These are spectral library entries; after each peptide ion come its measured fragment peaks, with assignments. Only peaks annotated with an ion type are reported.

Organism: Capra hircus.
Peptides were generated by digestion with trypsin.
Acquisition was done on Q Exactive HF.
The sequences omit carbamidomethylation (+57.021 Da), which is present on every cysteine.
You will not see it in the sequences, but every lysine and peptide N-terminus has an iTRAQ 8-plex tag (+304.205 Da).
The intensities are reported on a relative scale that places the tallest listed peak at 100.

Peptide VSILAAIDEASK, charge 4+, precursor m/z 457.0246
[102.055] 38 <imm(E)>
[143.081] 12 <AA internal>
[157.134] 47 <LA-CO internal>
[173.129] 17 <SI-CO internal>
[185.128] 58 <LA internal>
[201.123] 12 <SI internal>
[226.163] 5 <y1²⁺>
[229.118] 22 <ID internal>
[245.077] 47 <DE internal>
[256.165] 17 <LAA internal>
[260.672] 5 <y2-H2O²⁺>
[269.678] 9 <y2²⁺>
[300.156] 21 <AID internal>
[305.211] 31 <intact tag>
[316.114] 16 <DEA internal>
[371.192] 7 <AAID internal>
[376.281] 7 <a1>
[404.278] 77 <b1>
[451.314] 73 <y1>
[463.318] 8 <a2>
[473.298] 94 <b2-H2O>
[491.309] 100 <b2>
[520.331] 5 <y2-H2O>
[538.346] 73 <y2>
[576.399] 17 <a3>
[586.381] 33 <b3-H2O>
[591.374] 6 <y3-H2O>
[604.394] 85 <b3>
[609.389] 24 <y3>
[717.475] 39 <b4>
[720.410] 7 <y4-H2O>
[738.425] 8 <y4>
[788.511] 37 <b5>
[853.456] 23 <y5>
[859.552] 25 <b6>
Probability correct: 0.99

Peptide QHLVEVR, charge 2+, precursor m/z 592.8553
[102.056] 7 <imm(E)>
[110.071] 71 <imm(H)>
[112.087] 8 <imm(R-NH3)>
[158.093] 15 <y1-NH3>
[175.119] 82 <y1>
[223.156] 12 <HL-CO internal>
[251.152] 13 <HL internal>
[257.162] 11 <y2-NH3>
[274.188] 100 <y2>
[391.743] 10 <b4²⁺>
[403.233] 16 <y3>
[405.273] 10 <a1>
[433.267] 65 <b1>
[456.261] 8 <b5²⁺>
[502.300] 20 <y4>
[542.335] 13 <a2>
[570.328] 32 <b2>
[615.381] 29 <y5>
[683.412] 15 <b3>
[752.441] 56 <y6>
[782.477] 13 <b4>
[911.524] 11 <b5>
Probability correct: 0.99